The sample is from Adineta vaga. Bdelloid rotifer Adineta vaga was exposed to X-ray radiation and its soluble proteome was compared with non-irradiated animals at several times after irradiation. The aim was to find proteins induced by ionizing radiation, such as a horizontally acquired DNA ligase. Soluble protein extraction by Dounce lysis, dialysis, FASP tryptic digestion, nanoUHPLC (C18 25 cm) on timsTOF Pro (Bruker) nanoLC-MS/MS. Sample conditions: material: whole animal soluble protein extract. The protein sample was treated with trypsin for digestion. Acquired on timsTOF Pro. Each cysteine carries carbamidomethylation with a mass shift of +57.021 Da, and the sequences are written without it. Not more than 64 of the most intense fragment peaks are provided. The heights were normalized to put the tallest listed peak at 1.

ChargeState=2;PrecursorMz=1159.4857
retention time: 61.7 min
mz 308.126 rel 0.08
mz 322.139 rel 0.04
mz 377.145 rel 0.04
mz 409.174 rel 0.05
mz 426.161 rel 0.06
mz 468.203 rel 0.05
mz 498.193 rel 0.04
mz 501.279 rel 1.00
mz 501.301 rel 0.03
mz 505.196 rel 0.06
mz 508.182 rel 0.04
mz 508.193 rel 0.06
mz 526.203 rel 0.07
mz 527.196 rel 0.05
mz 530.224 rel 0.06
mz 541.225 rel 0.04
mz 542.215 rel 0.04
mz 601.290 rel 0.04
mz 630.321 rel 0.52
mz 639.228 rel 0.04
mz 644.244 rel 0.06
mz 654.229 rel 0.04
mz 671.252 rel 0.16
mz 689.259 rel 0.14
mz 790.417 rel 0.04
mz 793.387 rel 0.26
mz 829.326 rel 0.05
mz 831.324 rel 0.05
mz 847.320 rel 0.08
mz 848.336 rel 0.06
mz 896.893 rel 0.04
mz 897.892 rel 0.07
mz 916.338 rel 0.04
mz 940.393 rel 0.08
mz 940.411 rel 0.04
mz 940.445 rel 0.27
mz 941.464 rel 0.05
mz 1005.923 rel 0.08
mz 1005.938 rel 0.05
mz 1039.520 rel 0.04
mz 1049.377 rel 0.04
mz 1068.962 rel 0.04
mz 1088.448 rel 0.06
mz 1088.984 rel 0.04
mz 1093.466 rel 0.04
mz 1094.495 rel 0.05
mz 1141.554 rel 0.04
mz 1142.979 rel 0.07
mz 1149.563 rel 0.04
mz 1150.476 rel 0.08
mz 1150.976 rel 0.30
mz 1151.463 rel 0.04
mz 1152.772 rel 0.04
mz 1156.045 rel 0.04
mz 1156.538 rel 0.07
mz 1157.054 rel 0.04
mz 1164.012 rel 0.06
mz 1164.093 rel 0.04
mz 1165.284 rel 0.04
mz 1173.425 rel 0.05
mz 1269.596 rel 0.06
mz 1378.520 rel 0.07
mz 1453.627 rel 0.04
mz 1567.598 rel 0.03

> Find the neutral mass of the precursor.
Evaluating 2 × (m/z − 1.00728) gives 2316.957 Da.

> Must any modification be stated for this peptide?
Nope.

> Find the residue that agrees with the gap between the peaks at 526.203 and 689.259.
The difference is 163.056, which corresponds to tyrosine (Y), residue mass 163.063.

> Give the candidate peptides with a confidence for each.
SGYMSYGTSDDDVFYEPTQR (0.99)

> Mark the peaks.
* 501.279 = y(4)
* 630.321 = y(5)
* 1150.976 = precursor-NH3 2+
* 940.445 = y(7)
* 793.387 = y(6)
* 671.252 = b(6)-H2O
* 689.259 = b(6)
* 308.126 = b(3)
* 1150.476 = precursor-H2O 2+
* 847.320 = b(8)
* 1005.923 = y(17) 2+
* 1378.520 = b(13)
* 526.203 = b(5)
* 1269.596 = y(10)
* 409.174 = int SYGT
* 829.326 = b(8)-H2O
* 1049.377 = b(10)
* 322.139 = int YGT
* 940.411 = y(16) 2+
* 508.182 = b(5)-H2O
* 1039.520 = y(8)
* 896.893 = y(15) 2+
* 1453.627 = y(12)-H2O
* 916.338 = b(9)-H2O

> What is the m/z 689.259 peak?
The peak at m/z 689.259 is the ion b(6), which here means the first 6 residues (SGYMSY), charge 1+.

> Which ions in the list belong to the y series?
y4, y5, y6, y7, y8, y10, y15, y16 and y17.